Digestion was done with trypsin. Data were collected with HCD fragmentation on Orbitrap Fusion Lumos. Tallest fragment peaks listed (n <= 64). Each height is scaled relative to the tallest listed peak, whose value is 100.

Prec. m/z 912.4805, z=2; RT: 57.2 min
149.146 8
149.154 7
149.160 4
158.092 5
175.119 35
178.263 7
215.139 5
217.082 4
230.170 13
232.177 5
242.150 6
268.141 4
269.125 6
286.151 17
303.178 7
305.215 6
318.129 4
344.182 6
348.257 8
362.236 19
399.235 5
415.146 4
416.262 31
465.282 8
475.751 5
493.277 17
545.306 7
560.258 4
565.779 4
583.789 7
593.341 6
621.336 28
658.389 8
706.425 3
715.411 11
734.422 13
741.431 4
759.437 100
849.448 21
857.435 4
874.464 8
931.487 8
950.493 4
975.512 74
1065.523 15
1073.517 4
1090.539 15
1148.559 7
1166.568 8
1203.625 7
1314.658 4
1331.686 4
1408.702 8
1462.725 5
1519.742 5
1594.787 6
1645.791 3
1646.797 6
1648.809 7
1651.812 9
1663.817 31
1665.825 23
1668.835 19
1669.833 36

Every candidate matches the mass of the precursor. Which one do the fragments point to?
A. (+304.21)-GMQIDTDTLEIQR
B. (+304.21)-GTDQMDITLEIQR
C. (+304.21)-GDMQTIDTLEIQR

(A)

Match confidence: 0.99
Peak assignments:
- y1, 175.12
- y2, 303.18
- y3, 416.26
- y4, 545.31
- y5, 658.39
- y6, 759.44
- y7, 874.46
- y8, 975.51
- y9, 1090.54
- y10, 1203.63
- y11, 1331.69
- y12, 1462.73
- b1, 362.24
- b2, 493.28
- b3, 621.34
- b4, 734.42
- b5, 849.45
- b6, 950.49
- b7, 1065.52
- b8, 1166.57
- b10, 1408.70
- y1-NH3, 158.09
- y2-NH3, 286.15
- y3-NH3, 399.24
- y6-H2O, 741.43
- y7-NH3, 857.44
- y9-NH3, 1073.52
- y11-NH3, 1314.66
- b8-H2O, 1148.56
- a2, 465.28
- a3, 593.34
- a4, 706.43
- int(TL), 215.14
- int(DT), 217.08
- int(QI), 242.15
- int(TDT), 318.13
- int(TLE), 344.18
- intact tag, 305.22